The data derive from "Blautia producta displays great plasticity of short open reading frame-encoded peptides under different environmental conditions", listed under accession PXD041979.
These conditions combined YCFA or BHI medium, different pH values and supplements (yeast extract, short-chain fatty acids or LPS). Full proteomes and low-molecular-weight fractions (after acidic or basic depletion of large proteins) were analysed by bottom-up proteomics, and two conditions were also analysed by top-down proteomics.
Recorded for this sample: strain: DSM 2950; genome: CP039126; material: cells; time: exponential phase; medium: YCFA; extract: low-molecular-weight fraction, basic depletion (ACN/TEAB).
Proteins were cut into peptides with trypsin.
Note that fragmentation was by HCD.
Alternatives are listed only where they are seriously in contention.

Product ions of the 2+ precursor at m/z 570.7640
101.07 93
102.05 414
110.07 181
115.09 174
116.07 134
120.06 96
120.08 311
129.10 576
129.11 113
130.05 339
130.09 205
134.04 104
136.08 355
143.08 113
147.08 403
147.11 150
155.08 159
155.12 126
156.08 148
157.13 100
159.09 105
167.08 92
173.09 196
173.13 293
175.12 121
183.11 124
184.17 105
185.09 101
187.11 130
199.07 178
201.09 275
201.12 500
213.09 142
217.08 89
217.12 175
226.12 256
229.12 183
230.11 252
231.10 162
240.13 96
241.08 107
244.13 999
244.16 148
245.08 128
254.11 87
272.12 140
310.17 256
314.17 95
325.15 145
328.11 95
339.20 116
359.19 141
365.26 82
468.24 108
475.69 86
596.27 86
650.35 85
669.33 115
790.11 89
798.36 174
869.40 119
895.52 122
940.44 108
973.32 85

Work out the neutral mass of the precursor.
The m/z less the proton mass (1.00728), all multiplied by 2, is 1139.513 Da.

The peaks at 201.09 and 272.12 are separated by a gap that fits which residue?
A gap of 71.03 fits alanine (A), residue mass 71.04.

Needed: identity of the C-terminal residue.
Residue: lysine (K).

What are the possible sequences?
1. EAAAEMLDYK (0.99)

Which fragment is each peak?
244.13 = a3 | 129.10 = y1-18 | 102.05 = a1 | 136.08 = Y immonium | 201.09 = b2 | 310.17 = y2 | 130.09 = y1-17 | 173.09 = a2 | 798.36 = y6 | 147.11 = y1 | 325.15 = b4-18 | 272.12 = b3 | 869.40 = y7 | 669.33 = y5 | 940.44 = y8 | 254.11 = b3-18

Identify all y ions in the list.
y1, y2, y5, y6, y7 and y8.

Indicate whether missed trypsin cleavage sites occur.
No, none.

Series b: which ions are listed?
b2 and b3.

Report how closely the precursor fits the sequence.
Theoretical m/z 570.7657; mass error -3.0 ppm.